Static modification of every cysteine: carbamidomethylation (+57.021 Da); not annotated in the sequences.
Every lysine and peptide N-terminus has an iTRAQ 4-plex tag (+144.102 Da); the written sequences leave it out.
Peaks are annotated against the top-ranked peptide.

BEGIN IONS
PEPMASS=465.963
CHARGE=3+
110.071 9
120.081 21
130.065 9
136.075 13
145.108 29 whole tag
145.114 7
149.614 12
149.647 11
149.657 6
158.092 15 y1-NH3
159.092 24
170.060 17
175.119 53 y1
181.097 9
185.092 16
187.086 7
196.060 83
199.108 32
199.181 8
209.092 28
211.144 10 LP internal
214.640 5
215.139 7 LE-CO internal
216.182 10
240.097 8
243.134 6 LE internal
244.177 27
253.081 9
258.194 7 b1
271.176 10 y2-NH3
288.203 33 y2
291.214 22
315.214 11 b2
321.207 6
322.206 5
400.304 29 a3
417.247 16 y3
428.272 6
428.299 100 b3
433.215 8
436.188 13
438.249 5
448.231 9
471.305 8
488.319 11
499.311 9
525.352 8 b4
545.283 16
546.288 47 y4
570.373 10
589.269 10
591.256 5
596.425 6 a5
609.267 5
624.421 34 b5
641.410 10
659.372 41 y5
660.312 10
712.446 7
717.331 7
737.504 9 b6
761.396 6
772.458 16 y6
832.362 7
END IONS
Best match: LGLPVLLEELR (prob. 0.99)
Mods: only the fixed ones; Calculated monoisotopic mass: 1394.8619 Da; Neutral mass: 1394.867 Da; Stretches of unproven order: none

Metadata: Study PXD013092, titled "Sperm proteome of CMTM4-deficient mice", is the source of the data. Sample: Mus musculus. Protein cleavage by trypsin. Which instrument? Q Exactive.